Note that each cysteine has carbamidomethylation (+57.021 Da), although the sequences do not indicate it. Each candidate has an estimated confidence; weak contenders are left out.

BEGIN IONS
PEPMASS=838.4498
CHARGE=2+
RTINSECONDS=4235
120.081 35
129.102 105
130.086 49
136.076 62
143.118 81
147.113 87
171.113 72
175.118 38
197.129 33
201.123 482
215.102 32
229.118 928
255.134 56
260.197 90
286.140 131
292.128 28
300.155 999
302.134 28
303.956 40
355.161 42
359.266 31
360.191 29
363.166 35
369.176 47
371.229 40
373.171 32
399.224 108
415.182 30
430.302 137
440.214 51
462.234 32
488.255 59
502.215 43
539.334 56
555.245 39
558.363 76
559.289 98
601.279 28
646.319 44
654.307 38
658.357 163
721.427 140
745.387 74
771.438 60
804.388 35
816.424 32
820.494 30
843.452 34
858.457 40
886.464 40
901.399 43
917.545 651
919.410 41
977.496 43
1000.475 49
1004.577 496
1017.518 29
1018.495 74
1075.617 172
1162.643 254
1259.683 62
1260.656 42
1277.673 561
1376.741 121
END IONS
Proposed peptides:
* DLAVDSASPVYQAVIK | secure
Formula: C75H122N18O25
Calculated mass: 1674.8829 Da
Error: +1.3 ppm
Backbone bonds with an ion: 14 of 15
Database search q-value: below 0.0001
Source protein: LIM domain-binding protein 3 (Ldb3, Q9JKS4)
Position in protein: 233-248
Precursor neutral mass: 1674.885 Da
Residues whose order the peaks leave open: D1-L2
Peaks accounted for:
mz,ion
147.113,y1
260.197,y2
359.266,y3
430.302,y4
558.363,y5
721.427,y6
820.494,y7
917.545,y8
1004.577,y9
1075.617,y10
1162.643,y11
1277.673,y12
1376.741,y13
229.118,b2
300.155,b3
399.224,b4
601.279,b6
129.102,y1-H2O
130.086,y1-NH3
1260.656,y12-NH3
654.307,b7-H2O
201.123,a2
371.229,a4
143.118,int AV-CO
171.113,int AV
197.129,int PV
215.102,int VD
286.140,int AVD
292.128,int YQ
302.134,int VDS
360.191,int PVY
363.166,int YQA
373.171,int AVDS
462.234,int VYQA
559.289,int PVYQA
658.357,int PVYQAV
136.076,immonium Y

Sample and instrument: The sample was obtained from Mus musculus. Proteolytic enzyme: trypsin. MS/MS on Q Exactive HF, fragmentation by HCD.